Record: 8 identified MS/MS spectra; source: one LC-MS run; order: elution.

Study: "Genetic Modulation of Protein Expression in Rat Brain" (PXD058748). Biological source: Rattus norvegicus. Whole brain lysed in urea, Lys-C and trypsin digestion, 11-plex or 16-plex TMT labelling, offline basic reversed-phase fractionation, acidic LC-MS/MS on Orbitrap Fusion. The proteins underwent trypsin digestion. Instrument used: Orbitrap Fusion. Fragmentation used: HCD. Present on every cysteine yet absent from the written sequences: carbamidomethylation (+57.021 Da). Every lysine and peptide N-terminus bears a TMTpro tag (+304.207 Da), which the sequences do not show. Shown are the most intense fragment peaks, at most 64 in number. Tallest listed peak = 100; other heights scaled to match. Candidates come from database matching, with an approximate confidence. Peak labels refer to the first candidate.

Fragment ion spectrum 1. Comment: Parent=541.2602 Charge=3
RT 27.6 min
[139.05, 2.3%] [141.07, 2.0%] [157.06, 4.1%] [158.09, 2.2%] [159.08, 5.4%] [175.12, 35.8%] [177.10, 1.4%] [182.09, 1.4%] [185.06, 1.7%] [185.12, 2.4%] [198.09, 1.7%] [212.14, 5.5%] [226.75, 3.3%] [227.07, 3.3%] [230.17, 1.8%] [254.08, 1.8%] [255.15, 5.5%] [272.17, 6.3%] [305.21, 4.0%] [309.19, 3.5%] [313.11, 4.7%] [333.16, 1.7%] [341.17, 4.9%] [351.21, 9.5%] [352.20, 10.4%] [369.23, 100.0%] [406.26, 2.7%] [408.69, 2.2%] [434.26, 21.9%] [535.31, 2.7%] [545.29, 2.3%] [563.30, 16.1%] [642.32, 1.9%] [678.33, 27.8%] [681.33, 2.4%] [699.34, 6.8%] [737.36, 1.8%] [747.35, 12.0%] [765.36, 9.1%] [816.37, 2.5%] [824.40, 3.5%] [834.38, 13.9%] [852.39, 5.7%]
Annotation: y1 at 175.12, y2 at 272.17, y3 at 369.23, y3++ at 185.12, y6 at 642.32, y7 at 699.34, b1 at 434.26, b2 at 563.30, b3 at 678.33, b4 at 765.36, b5 at 852.39, y1-NH3 at 158.09, y2-NH3 at 255.15, y3-H2O at 351.21, y3-NH3 at 352.20, y7-H2O at 681.33, y7-H2O++ at 341.17, b2-H2O at 545.29, b4-H2O at 747.35, b5-H2O at 834.38, a1 at 406.26, a2 at 535.31, a4 at 737.36, a5 at 824.40, int(SA-H2O) at 141.07, int(SA) at 159.08, whole tag at 305.21
Peptide: EEDSSAGTGDPPR (prob. 99%)
Modifications: only the fixed ones | Error: +2.2 ppm | Matched intensity: 88% | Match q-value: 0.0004 | Neutral mass: 1620.759 Da

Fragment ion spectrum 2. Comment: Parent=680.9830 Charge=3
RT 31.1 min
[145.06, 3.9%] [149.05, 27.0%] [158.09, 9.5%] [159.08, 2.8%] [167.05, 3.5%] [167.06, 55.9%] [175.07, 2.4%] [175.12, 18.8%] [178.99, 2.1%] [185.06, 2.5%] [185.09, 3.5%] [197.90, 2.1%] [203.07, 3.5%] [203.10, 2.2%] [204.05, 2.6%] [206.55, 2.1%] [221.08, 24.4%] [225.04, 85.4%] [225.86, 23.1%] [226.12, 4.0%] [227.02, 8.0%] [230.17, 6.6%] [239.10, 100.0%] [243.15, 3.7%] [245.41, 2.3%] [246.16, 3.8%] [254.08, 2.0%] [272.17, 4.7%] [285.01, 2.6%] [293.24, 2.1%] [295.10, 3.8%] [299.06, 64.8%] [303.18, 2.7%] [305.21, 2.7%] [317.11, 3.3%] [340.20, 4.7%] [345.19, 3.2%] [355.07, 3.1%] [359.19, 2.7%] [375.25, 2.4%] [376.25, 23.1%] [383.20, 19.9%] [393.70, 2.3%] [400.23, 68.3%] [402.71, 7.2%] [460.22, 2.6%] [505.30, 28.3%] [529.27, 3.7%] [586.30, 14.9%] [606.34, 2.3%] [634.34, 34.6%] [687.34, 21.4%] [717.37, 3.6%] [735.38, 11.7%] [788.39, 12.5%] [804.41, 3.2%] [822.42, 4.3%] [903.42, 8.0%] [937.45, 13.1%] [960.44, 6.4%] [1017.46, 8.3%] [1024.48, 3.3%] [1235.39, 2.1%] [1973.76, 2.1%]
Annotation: y1 at 175.12, y2 at 246.16, y3 at 303.18, y4 at 400.23, y5 at 529.27, y6 at 586.30, y7 at 687.34, y8 at 788.39, y9 at 903.42, y10 at 960.44, y11 at 1017.46, b1 at 376.25, b2 at 505.30, b3 at 634.34, b4 at 735.38, b5 at 822.42, b6 at 937.45, b7 at 1024.48, y1-NH3 at 158.09, y4-NH3 at 383.20, b4-H2O at 717.37, b5-H2O at 804.41, a3 at 606.34, int(PGA) at 226.12, int(DSGG) at 317.11, whole tag at 305.21
Peptide: AEETSDSGGDTTGEPGAR (prob. 99%)
Modifications: only the fixed ones | Error: +3.3 ppm | Matched intensity: 41% | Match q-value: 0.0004 | Neutral mass: 2039.927 Da

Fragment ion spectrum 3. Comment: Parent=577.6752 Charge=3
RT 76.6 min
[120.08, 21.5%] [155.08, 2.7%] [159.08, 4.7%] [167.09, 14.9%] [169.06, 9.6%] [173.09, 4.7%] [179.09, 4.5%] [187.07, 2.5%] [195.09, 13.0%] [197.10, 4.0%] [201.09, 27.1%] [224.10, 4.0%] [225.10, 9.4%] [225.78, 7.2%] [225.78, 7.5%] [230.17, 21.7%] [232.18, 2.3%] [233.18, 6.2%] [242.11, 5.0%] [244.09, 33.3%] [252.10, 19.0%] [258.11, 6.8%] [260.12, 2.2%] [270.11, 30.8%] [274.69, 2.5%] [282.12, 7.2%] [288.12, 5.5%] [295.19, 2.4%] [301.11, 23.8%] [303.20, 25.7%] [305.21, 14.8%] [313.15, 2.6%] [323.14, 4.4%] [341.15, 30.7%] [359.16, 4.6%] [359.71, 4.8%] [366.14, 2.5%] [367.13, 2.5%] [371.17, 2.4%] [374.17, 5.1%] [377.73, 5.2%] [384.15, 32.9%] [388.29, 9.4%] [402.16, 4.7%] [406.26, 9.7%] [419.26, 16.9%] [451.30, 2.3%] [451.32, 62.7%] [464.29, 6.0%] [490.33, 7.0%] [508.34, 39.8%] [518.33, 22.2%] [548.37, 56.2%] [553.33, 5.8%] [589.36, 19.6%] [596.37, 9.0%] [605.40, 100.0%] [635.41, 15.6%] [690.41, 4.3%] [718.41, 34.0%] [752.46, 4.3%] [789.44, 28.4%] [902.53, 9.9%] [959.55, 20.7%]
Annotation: y1 at 451.32, y2 at 548.37, y2++ at 274.69, y3 at 635.41, b1 at 419.26, b2 at 518.33, b3 at 589.36, b4 at 718.41, b5 at 789.44, b6 at 902.53, b7 at 959.55, y4-H2O++ at 377.73, a2 at 490.33, a4 at 690.41, int(GHS) at 282.12, whole tag at 305.21
Peptide: NVAEALGHSPK (prob. 99%)
Modifications: only the fixed ones | Error: +3.8 ppm | Matched intensity: 35% | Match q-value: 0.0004 | Neutral mass: 1730.004 Da

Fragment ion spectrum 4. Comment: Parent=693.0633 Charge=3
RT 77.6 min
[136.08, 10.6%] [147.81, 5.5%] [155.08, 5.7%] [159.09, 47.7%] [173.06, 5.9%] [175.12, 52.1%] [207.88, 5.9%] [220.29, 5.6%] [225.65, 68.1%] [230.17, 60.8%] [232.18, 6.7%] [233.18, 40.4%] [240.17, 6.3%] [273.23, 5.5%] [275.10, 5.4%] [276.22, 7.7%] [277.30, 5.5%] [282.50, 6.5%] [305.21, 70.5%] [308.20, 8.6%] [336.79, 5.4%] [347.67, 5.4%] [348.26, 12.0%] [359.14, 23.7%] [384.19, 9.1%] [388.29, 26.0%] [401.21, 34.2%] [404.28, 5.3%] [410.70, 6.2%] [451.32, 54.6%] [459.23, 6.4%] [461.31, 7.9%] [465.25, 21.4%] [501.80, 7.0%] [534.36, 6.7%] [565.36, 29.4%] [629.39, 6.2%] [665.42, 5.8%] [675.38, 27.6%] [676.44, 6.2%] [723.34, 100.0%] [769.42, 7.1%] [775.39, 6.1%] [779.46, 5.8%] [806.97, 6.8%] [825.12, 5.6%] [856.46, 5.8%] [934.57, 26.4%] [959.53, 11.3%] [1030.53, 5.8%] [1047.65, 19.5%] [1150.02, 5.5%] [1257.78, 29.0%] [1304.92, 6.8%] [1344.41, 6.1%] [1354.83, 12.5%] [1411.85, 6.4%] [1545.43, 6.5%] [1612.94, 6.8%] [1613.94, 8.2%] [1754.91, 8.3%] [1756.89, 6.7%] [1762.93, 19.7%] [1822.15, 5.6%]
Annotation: y1 at 175.12, y3 at 401.21, y5 at 934.57, y6 at 1047.65, y8 at 1257.78, y8++ at 629.39, y9 at 1354.83, y10 at 1411.85, y13 at 1612.94, y13++ at 806.97, b1 at 465.25, b5 at 723.34, b8 at 1030.53, y3-NH3 at 384.19, int(PPI) at 308.20, whole tag at 305.21, y13 iso1 at 1613.94
Peptide: CGSGGPPIITKPER (prob. 99%)
Modifications: only the fixed ones | Error: +1.6 ppm | Matched intensity: 40% | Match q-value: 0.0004 | Neutral mass: 2076.168 Da

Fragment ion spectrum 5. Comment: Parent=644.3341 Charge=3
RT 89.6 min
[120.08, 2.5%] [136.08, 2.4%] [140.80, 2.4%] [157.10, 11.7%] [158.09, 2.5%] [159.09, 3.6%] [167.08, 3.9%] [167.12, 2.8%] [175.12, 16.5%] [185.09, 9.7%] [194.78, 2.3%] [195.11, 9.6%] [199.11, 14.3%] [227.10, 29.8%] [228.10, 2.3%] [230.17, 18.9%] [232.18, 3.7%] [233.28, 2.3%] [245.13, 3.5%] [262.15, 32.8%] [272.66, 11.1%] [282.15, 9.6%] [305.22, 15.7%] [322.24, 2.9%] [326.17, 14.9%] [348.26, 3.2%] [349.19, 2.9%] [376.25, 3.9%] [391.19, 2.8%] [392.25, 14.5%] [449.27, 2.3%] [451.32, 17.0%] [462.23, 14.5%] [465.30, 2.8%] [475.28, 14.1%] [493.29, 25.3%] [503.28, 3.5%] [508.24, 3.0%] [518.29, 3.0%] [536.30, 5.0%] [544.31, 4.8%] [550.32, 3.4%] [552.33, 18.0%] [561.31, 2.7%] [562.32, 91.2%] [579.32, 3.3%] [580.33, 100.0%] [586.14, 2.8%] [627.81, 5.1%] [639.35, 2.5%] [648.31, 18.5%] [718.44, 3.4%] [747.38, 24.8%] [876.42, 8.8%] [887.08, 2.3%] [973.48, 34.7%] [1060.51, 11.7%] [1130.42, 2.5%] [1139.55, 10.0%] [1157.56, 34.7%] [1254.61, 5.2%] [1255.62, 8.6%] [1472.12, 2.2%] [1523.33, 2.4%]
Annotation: y1 at 175.12, y2 at 262.15, y3 at 391.19, y4 at 462.23, y5 at 648.31, y6 at 747.38, y7 at 876.42, y8 at 973.48, y9 at 1060.51, y10 at 1157.56, y11 at 1254.61, y11++ at 627.81, b1 at 392.25, b2 at 493.29, b3 at 580.33, y1-NH3 at 158.09, y2-NH3 at 245.13, y10-H2O at 1139.55, b2-H2O at 475.28, b3-H2O at 562.32, a2 at 465.30, a3 at 552.33, int(SP-CO) at 157.10, int(SP-H2O) at 167.08, int(PP-CO) at 167.12, int(SP) at 185.09, int(PP) at 195.11, int(PE-CO) at 199.11, int(PE) at 227.10, int(SPP) at 282.15, int(PEV) at 326.17, int(PPSPE) at 508.24, imm. W at 159.09, whole tag at 305.22
Peptide: STSPPPSPEVWAESR (prob. 99%)
Modifications: only the fixed ones | Error: +2.5 ppm | Matched intensity: 82% | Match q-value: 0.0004 | Neutral mass: 1929.980 Da

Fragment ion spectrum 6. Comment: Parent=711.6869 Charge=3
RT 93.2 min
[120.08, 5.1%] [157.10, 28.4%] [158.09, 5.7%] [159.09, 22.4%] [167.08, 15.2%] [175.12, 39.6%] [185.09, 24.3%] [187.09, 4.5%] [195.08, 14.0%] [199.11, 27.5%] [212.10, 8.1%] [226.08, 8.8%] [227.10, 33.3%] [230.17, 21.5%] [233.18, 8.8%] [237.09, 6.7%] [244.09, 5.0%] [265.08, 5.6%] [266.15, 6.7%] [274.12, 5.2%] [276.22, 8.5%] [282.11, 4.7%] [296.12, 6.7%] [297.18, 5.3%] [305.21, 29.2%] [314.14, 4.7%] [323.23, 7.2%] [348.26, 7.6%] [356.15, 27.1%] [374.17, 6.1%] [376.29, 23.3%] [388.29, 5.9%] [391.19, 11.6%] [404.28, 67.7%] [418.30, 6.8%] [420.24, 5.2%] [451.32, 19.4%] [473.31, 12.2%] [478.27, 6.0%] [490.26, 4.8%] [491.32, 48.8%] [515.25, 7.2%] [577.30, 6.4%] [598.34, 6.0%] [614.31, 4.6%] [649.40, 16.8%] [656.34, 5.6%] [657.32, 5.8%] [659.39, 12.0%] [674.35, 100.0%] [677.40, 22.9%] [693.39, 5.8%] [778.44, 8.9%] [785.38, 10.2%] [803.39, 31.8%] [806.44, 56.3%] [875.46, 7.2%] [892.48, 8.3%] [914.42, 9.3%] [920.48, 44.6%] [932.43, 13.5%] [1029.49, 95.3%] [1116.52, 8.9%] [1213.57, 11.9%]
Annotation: y1 at 175.12, y3 at 391.19, y4 at 490.26, y5 at 577.30, y6 at 674.35, y7 at 803.39, y8 at 932.43, y9 at 1029.49, y9++ at 515.25, y10 at 1116.52, y11 at 1213.57, b1 at 404.28, b2 at 491.32, b3 at 677.40, b4 at 806.44, b5 at 920.48, y1-NH3 at 158.09, y3-NH3 at 374.17, y6-H2O at 656.34, y6-NH3 at 657.32, y7-H2O at 785.38, y8-H2O at 914.42, b2-H2O at 473.31, b3-H2O at 659.39, a1 at 376.29, a3 at 649.40, a4 at 778.44, a5 at 892.48, int(PS-CO) at 157.10, int(PS-H2O) at 167.08, int(PS) at 185.09, int(PE-CO) at 199.11, int(NP) at 212.10, int(EN-H2O) at 226.08, int(PE) at 227.10, int(EN) at 244.09, int(SW) at 274.12, int(SPE-H2O) at 296.12, int(SPE) at 314.14, int(PEE) at 356.15, imm. W at 159.09, whole tag at 305.21
Peptide: VSWENPSPEEPSVSER (prob. 99%)
Modifications: only the fixed ones | Error: +2.0 ppm | Matched intensity: 84% | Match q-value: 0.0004 | Neutral mass: 2132.039 Da

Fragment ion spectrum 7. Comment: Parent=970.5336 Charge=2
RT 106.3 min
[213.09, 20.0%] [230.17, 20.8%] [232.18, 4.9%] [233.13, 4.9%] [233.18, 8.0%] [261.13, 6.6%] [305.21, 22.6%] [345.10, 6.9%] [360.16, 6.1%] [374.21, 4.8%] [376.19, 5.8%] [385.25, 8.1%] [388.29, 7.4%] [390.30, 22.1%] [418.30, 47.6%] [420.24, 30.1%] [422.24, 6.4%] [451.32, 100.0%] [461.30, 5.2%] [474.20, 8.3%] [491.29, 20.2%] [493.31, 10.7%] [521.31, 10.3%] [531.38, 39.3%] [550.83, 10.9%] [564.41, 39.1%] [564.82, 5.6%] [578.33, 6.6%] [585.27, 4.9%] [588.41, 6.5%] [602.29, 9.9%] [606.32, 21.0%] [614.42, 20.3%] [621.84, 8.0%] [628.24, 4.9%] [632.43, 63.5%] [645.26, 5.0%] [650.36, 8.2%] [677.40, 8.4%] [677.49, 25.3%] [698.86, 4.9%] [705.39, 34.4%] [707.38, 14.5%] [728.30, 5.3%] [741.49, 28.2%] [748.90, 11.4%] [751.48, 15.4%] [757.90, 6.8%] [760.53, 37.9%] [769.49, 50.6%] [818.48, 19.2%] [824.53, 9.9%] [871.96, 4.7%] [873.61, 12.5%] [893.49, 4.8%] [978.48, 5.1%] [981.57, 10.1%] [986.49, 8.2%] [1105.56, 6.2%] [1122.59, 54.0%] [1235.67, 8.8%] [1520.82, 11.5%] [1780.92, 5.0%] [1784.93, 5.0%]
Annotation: y3 at 376.19, y5 at 602.29, y10 at 1122.59, y11 at 1235.67, y13 at 1520.82, b1 at 420.24, b2 at 606.32, b3 at 705.39, b4 at 818.48, y5-NH3 at 585.27, y10-NH3 at 1105.56, a2 at 578.33, a3 at 677.40, int(PPIN) at 422.24, int(PPINV) at 521.31, int(PINVPE) at 650.36, whole tag at 305.21
Peptide: DWVIPPINVPENSR (prob. 90%)
Modifications: only the fixed ones | Error: +2.0 ppm | Matched intensity: 26% | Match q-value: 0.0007 | Neutral mass: 1939.053 Da

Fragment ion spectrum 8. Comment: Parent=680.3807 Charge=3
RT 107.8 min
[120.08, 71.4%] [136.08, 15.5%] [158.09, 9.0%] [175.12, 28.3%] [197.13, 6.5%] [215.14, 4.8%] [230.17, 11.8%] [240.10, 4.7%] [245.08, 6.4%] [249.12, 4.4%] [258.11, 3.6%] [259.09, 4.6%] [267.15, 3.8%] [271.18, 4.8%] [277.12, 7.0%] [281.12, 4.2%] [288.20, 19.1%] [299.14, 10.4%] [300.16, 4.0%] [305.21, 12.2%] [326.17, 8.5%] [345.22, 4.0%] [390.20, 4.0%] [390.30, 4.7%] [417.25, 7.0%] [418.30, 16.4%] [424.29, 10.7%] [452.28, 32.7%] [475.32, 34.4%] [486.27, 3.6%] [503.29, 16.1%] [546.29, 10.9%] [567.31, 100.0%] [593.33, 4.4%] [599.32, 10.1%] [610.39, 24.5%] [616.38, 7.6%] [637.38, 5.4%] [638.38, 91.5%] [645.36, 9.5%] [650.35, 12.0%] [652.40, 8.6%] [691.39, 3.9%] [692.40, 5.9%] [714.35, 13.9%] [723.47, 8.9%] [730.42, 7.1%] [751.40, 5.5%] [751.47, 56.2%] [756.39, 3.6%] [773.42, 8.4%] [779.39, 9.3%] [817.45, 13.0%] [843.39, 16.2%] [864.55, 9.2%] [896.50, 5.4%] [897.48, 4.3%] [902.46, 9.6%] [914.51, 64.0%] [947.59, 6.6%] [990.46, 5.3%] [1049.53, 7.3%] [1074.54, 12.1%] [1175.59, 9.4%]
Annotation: y1 at 175.12, y2 at 288.20, y3 at 345.22, y5 at 503.29, y6 at 616.38, y7 at 730.42, y8 at 817.45, y9 at 914.51, y10 at 1074.54, y11 at 1175.59, b1 at 418.30, b2 at 475.32, b3 at 638.38, b4 at 751.47, b5 at 864.55, y1-NH3 at 158.09, y2-NH3 at 271.18, y5-NH3 at 486.27, y9-H2O at 896.50, y9-NH3 at 897.48, b6-H2O at 947.59, a1 at 390.30, a3 at 610.39, a4 at 723.47, int(LT-H2O) at 197.13, int(LT) at 215.14, int(PSN-H2O) at 281.12, int(PSN) at 299.14, imm. Y at 136.08, whole tag at 305.21
Peptide: LGYILTCPSNLGTGLR (prob. 99%)
Modifications: only the fixed ones | Error: -0.2 ppm | Matched intensity: 54% | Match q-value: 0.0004 | Neutral mass: 2038.120 Da
Another precursor seems to contribute: FM[Oxidation]DEFFEQVEEIR, 3+, precursor 680.33. Ions: y3 at 417.25, y4 at 546.29, b2 at 599.32, y5 at 645.36, b3 at 714.35, y6 at 773.42, b4 at 843.39, y7 at 902.46, b5 at 990.46, y8 at 1049.53